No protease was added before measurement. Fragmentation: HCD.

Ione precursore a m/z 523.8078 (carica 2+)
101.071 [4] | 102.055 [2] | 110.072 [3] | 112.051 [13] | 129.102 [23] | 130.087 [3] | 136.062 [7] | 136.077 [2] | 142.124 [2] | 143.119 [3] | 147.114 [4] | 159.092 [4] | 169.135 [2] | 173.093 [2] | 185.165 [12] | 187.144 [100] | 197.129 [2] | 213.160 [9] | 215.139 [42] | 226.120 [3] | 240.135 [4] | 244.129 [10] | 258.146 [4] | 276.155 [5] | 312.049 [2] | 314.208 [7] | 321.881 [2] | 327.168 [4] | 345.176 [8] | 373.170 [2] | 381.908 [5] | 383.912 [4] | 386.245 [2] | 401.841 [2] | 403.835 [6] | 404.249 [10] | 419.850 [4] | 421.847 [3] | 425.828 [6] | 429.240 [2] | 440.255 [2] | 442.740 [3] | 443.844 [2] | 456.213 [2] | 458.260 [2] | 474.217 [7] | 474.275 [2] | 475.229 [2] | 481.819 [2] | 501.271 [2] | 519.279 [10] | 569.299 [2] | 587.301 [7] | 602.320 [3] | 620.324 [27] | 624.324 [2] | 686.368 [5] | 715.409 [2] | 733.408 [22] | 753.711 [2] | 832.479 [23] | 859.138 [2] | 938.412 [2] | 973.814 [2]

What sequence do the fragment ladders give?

The precursor is at m/z 523.8078, its charge is 2+, and its neutral mass is 1045.601 Da.

The y series goes from the C-terminus, and its starting value is water plus a proton (19.018):
y1 147.114: +128.096 = K
y2 276.155: +129.041 = E
y3 404.249: +128.094 = K
y4 519.279: +115.030 = D
y5 620.324: +101.045 = T
y6 733.408: +113.084 = L/I
y7 832.479: +99.071 = V
Beyond the last y ion, up to the whole peptide (MH+): 214.13 = a mass that would fit L/I + T

b ions read from the N-terminal end; the starting point is a proton (1.007):
b2 215.139: +214.132 = a mass that would fit L/I + T
b3 314.208: +99.069 = V

Combined: <214.132>VLTDKEK. These steps give only the mass of each gap. L = Leu or Ile.

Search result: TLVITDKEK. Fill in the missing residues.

- TL: calculated 214.132, observed 214.132
Total: 1045.602 Da calculated, 1045.601 Da from the precursor.

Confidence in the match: confident
Fragment assignments:
102.06  immonium E
129.10  y1-H2O+
130.09  y1-NH3+
147.11  y1+
185.17  LV-CO internal
187.14  a2+
197.13  b2-H2O+
213.16  LV internal
215.14  b2+
244.13  DK internal
258.15  y2-H2O+
276.16  y2+
314.21  b3+
327.17  TDK-H2O internal
345.18  TDK internal
373.17  DKE internal
386.25  y3-H2O+
404.25  y3+
458.26  ITDK internal
474.22  TDKE internal
501.27  y4-H2O+
519.28  y4+
602.32  y5-H2O+
620.32  y5+
733.41  y6+
832.48  y7+